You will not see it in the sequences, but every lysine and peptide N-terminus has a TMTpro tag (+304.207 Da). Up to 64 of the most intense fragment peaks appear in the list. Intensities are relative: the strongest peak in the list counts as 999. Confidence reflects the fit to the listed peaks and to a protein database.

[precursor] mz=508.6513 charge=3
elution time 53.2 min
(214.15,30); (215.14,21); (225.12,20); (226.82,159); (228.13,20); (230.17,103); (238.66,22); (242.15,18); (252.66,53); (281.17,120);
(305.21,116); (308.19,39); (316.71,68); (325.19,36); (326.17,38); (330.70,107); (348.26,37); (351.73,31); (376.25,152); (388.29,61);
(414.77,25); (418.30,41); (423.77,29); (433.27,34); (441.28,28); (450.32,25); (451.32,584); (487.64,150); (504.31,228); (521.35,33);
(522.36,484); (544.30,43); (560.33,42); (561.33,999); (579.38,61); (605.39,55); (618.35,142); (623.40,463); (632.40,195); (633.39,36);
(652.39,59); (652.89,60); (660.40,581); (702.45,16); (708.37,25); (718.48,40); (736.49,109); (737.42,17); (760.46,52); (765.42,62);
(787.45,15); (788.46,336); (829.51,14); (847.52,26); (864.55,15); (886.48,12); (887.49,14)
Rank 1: AQGVQLTAK
Estimated confidence: secure, 99%
Modified residues: only the fixed ones
Elemental formula: C55[13C]14H120N14[15N]4O19
Matched intensity: 72%
Cleavages seen: 8 of 8
Order not fixed by the main ion series: none
Matched peaks: {"internal-QL-CO": 214.15, "internal-LT": 215.14, "internal-VQ": 228.13, "internal-QL": 242.15, "cleaved tag": 305.21, "a1": 348.26, "b1": 376.25, "y5-H2O++": 423.77, "y1": 451.32, "b2": 504.31, "y2": 522.36, "b3-NH3": 544.30, "b3": 561.33, "y3-H2O": 605.39, "y3": 623.40, "a4": 632.40, "b4": 660.40, "y4-H2O": 718.48, "y4": 736.49, "a5": 760.46, "b5": 788.46, "y5-NH3": 847.52, "y5": 864.55}

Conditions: The digestion used trypsin. Data were collected on Orbitrap Fusion Lumos.